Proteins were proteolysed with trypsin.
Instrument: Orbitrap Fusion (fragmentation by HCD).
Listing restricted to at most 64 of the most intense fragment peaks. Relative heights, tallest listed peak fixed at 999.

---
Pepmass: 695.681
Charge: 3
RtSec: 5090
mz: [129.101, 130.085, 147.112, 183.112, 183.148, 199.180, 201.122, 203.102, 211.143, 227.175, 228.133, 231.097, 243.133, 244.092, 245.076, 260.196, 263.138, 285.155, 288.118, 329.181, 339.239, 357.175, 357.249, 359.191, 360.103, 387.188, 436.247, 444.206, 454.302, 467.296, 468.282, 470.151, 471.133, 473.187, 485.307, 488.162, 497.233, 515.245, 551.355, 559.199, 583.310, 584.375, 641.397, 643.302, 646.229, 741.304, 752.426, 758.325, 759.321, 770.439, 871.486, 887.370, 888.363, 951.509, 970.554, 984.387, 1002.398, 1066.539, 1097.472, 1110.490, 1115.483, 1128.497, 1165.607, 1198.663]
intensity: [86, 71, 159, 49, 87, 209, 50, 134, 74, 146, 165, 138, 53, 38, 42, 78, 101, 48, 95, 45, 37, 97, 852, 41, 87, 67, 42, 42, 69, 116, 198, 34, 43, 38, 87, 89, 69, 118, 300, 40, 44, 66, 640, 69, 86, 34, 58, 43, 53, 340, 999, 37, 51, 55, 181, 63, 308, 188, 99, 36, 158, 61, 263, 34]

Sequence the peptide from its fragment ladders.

The precursor at m/z 695.681 with charge 3+ has a neutral mass of 2084.021 Da.

y series, read from the C-terminus, starting from water plus a proton (19.018):
y1 147.112: +128.094 = K
y2 260.196: +113.084 = L/I
y3 357.249: +97.053 = P
y4 485.307: +128.058 = Q
y5 584.375: +99.068 = V
y6 641.397: +57.022 = G
y7 770.439: +129.042 = E
y8 871.486: +101.047 = T
y9 970.554: +99.068 = V
y11 1198.663: +228.109 = perhaps D + L/I, or E + V, or M + P (order unknown)
MH+ minus the last y ion: 886.37 = an unassigned stretch

b ladder, starting at 1.007 for a proton, read from the N-terminus:
b? 228.133: +227.126 = perhaps A + R, or L/I + N, or Q + V (order unknown)
b? 357.175: +129.042 = E
b? 444.206: +87.031 = S
b? 515.245: +71.039 = A
b? 643.302: +128.057 = Q
b? 758.325: +115.023 = D
b? 887.370: +129.045 = E
b? 1002.398: +115.028 = D
b? 1115.483: +113.085 = L/I

That gives {227.126}ESAQDEDLVTEGVQPLK; these steps do not settle the rest. L stands for leucine or isoleucine, which have the same mass.

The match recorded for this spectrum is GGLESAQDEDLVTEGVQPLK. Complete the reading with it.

- GGL: calculated 227.127, observed 227.126
Total: 2084.027 Da calculated, 2084.021 Da from the precursor.

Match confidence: 99%
Ions assigned: y1-H2O+ 129.10, y1-NH3+ 130.09, y1+ 147.11, int(VT-H2O) 183.11, int(PL-CO) 183.15, int(VT) 201.12, int(TE-CO) 203.10, int(PL) 211.14, b3+ 228.13, int(TE) 231.10, int(LE) 243.13, int(QD) 244.09, int(DE) 245.08, y2+ 260.20, int(GVQ) 285.16, int(ESA) 288.12, a4+ 329.18, y3-H2O+ 339.24, b4+ 357.18, y3+ 357.25, int(DED) 360.10, int(GLES) 387.19, y8++ 436.25, b5+ 444.21, y4-H2O+ 467.30, y4-NH3+ 468.28, int(DEDL) 473.19, y4+ 485.31, int(QDED) 488.16, b6-H2O+ 497.23, b6+ 515.25, y5+ 584.38, y6+ 641.40, b7+ 643.30, b8-NH3+ 741.30, y7-H2O+ 752.43, b8+ 758.33, y7+ 770.44, y8+ 871.49, b9+ 887.37, y9+ 970.55, b10-H2O+ 984.39, b10+ 1002.40, b11-H2O+ 1097.47, b11+ 1115.48, y11+ 1198.66